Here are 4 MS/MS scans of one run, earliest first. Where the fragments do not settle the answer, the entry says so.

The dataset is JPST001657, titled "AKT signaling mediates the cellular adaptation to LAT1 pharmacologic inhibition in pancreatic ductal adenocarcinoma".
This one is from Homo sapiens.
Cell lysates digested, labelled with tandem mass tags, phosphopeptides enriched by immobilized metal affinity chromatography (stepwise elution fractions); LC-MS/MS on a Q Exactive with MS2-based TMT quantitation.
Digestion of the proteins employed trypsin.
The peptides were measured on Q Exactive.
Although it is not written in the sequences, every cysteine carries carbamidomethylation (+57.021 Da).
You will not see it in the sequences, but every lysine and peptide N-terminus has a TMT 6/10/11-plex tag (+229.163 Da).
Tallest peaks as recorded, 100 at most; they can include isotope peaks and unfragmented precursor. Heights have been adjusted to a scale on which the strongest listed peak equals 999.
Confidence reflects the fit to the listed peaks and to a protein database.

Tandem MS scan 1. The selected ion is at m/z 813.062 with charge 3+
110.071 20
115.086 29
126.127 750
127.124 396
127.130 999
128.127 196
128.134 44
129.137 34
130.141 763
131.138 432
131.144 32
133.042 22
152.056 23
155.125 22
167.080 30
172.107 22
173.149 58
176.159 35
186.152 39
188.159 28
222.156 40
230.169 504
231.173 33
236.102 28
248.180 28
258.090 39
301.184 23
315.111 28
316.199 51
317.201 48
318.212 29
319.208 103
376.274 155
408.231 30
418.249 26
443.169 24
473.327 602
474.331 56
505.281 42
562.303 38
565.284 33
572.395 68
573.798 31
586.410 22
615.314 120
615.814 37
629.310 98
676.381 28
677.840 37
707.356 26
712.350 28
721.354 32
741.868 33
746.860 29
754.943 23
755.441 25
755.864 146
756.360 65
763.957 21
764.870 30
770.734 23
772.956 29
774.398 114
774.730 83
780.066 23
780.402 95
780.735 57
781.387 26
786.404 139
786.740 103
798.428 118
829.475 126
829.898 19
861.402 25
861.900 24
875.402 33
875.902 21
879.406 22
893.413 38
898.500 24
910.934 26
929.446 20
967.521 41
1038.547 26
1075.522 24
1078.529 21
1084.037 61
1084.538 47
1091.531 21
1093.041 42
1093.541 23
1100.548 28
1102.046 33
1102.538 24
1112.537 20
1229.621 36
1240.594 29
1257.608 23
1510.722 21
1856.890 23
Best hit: STSGPRPGCQPSS(+79.97)PCVPK (strong); STSGPRPGCQPS(+79.97)SPCVPK (very weak)
Modified residues: phosphorylation on S13
Taxon: Homo sapiens
Assigned peaks (first sequence): y1 376.274, y2 473.327, y3 572.395, y5 829.475, b2 418.249, b3 505.281, b4 562.303, b6^2+ 408.231, b9^2+ 565.284, b10 1257.608, b10^2+ 629.310, b11^2+ 677.840, b12^2+ 721.354, y6-H3PO4 898.500, y14-H2O^2+ 929.446, b6-NH3 798.428, b9-NH3 1112.537, b10-NH3 1240.594, b12-H2O^2+ 712.350, b13-H3PO4 1510.722, b13-H3PO4^2+ 755.864, a10 1229.621, precursor-H3PO4^3+ 780.402, int. PC 258.090, int. PGC 315.111, int. PGCQ 443.169, C(cam) immonium 133.042, whole tag 230.169, tag reporter 126.127, tag reporter 127.124, tag reporter 127.130, tag reporter 128.127, tag reporter 128.134, tag reporter 129.137, tag reporter 130.141, tag reporter 131.138, tag reporter 131.144, whole tag iso1 231.173, y2 iso1 474.331, b13-H3PO4^2+ iso1 756.360, precursor-H3PO4^3+ iso1 780.735

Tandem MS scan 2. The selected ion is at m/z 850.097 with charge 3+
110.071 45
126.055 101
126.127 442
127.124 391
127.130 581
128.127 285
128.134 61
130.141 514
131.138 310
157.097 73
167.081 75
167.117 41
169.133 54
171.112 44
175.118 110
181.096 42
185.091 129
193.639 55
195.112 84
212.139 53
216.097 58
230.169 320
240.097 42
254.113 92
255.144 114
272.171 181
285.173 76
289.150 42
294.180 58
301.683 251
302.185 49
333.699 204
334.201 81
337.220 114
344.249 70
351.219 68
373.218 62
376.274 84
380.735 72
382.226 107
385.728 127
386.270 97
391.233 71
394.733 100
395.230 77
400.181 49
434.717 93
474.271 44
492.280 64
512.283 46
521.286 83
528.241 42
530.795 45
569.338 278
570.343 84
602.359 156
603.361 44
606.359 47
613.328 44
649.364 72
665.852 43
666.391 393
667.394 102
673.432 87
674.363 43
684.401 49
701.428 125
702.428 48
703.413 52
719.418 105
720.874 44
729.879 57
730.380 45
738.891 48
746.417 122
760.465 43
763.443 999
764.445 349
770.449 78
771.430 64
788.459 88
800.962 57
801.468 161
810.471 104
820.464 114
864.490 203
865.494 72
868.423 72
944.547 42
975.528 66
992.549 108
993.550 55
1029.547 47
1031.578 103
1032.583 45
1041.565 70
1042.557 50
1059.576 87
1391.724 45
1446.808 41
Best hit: RFS(+79.97)VSPSSPSSQQTPPPVTPR (very strong)
Modified residues: phosphorylation on S3
Taxon: Homo sapiens
Assigned peaks: y1 175.118, y2 272.171, y3 373.218, y5 569.338, y5^2+ 285.173, y6 666.391, y6^2+ 333.699, y7 763.443, y7^2+ 382.226, y8 864.490, y9 992.549, y13 1391.724, b1 386.270, b1^2+ 193.639, y2-NH3 255.144, y6-NH3 649.364, y7-NH3 746.417, y9-NH3 975.528, b3-H3PO4 602.359, b3-H3PO4^2+ 301.683, b4-H3PO4 701.428, b4-H3PO4^2+ 351.219, b5-H3PO4 788.459, b5-H2O 868.423, b5-H3PO4^2+ 394.733, b5-H2O^2+ 434.717, b8-H3PO4 1059.576, b11-H3PO4^2+ 665.852, b12-H3PO4^2+ 729.879, int. SP-CO 157.097, int. SP-H2O 167.081, int. PP-CO 167.117, int. SP 185.091, int. PP 195.112, int. SQ 216.097, int. PPV 294.180, int. PPPV 391.233, int. PPVT 395.230, int. PSSQ 400.181, int. PPPVT 492.280, int. PSSQQ 528.241, whole tag 230.169, tag reporter 126.127, tag reporter 127.124, tag reporter 127.130, tag reporter 128.127, tag reporter 128.134, tag reporter 130.141, tag reporter 131.138, b3-H3PO4^2+ iso1 302.185, y6^2+ iso1 334.201, y5 iso1 570.343, b3-H3PO4 iso1 603.361, y6 iso1 667.394, b4-H3PO4 iso1 702.428, b12-H3PO4^2+ iso1 730.380, y7 iso1 764.445, y8 iso1 865.494, y9 iso1 993.550

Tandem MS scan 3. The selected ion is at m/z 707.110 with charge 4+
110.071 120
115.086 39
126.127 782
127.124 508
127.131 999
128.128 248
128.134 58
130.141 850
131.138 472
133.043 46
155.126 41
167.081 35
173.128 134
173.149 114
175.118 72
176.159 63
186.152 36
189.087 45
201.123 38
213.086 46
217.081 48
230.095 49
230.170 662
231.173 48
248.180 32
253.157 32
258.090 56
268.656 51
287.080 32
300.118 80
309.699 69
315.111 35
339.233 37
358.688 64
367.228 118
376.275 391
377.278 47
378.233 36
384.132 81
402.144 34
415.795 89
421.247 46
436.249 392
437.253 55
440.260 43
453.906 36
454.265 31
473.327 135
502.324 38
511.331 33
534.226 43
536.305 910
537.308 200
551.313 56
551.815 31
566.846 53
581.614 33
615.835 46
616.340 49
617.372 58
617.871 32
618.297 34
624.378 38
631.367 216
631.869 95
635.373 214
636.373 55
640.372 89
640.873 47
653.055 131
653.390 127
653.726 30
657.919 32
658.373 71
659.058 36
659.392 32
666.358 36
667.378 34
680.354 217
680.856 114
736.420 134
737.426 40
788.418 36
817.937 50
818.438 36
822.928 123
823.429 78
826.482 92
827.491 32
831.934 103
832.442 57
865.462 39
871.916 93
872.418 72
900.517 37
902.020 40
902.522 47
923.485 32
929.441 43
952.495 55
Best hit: HS(+79.97)PIKEEPCGSLSETVCK (very strong)
Modified residues: phosphorylation on S2
Taxon: Homo sapiens
Assigned peaks: y1 376.275, y2 536.305, y2^2+ 268.656, y3 635.373, y4 736.420, y5 865.462, y6 952.495, b1 367.228, b2 534.226, b5^2+ 551.313, b6^2+ 615.835, b7^2+ 680.354, b7^3+ 453.906, b2-H3PO4 436.249, b5-H3PO4^2+ 502.324, b6-H3PO4^2+ 566.846, b7-H3PO4^2+ 631.367, b10-H3PO4^2+ 788.418, b11-H3PO4^2+ 831.934, b11-H2O^2+ 871.916, a1 339.233, int. SL-CO 173.128, int. SE-CO 189.087, int. SL 201.123, int. SE 217.081, int. PC-CO 230.095, int. PC 258.090, int. PCG 315.111, int. PCGS 402.144, int. PIKEE 826.482, H immonium 110.071, C(cam) immonium 133.043, whole tag 230.170, tag reporter 126.127, tag reporter 127.124, tag reporter 127.131, tag reporter 128.128, tag reporter 128.134, tag reporter 130.141, tag reporter 131.138, whole tag iso1 231.173, y1 iso1 377.278, b2-H3PO4 iso1 437.253, y2 iso1 537.308, b5^2+ iso1 551.815, b6^2+ iso1 616.340, b7-H3PO4^2+ iso1 631.869, y3 iso1 636.373, b7^2+ iso1 680.856, y4 iso1 737.426, int. PIKEE iso1 827.491, b11-H3PO4^2+ iso1 832.442, b11-H2O^2+ iso1 872.418

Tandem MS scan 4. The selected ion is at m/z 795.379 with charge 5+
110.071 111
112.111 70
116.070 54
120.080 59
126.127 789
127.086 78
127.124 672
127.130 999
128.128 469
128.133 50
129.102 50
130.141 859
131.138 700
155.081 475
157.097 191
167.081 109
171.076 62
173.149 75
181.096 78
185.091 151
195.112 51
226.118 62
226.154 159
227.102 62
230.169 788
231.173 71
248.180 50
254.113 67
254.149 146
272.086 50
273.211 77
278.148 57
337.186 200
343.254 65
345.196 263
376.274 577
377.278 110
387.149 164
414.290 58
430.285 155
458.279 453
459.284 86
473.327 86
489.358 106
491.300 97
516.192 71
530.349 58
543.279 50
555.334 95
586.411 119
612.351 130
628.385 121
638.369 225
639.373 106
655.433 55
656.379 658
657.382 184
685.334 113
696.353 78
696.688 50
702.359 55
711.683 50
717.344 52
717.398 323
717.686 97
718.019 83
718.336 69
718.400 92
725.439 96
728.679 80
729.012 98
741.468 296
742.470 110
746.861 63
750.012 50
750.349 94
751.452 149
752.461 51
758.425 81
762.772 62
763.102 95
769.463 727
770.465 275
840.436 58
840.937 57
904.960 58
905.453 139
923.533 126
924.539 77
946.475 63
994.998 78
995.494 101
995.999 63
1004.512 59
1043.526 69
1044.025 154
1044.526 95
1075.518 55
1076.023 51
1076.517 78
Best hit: DLPTIPGVTSPSSDEPPM(+15.99)EASQSHLRNS(+79.97)PEDK (weak); DLPTIPGVTSPSSDEPPM(+15.99)EASQS(+79.97)HLRNSPEDK (very weak); DLPTIPGVTSPSSDEPPM(+15.99)EAS(+79.97)QSHLRNSPEDK (very weak)
Taxon: Homo sapiens
Assigned peaks (first sequence): y1 376.274, y2 491.300, y4 717.398, y17^3+ 750.012, b1 345.196, b2 458.279, b3 555.334, b4 656.379, b5 769.463, b7 923.533, y13-H3PO4^2+ 840.436, y14-H3PO4^2+ 904.960, y17-H3PO4^2+ 1075.518, b4-H2O 638.369, b5-H2O 751.452, a2 430.285, a4 628.385, a5 741.468, int. PGV 254.149, int. PSSD 387.149, int. PSSDE 516.192, H immonium 110.071, whole tag 230.169, tag reporter 126.127, tag reporter 127.124, tag reporter 127.130, tag reporter 128.128, tag reporter 128.133, tag reporter 130.141, tag reporter 131.138, whole tag iso1 231.173, y1 iso1 377.278, b2 iso1 459.284, b4-H2O iso1 639.373, b4 iso1 657.382, a5 iso1 742.470, y17^3+ iso1 750.349, b5-H2O iso1 752.461, b5 iso1 770.465, y13-H3PO4^2+ iso1 840.937, b7 iso1 924.539, y17-H3PO4^2+ iso1 1076.023, y17-H3PO4^2+ iso2 1076.517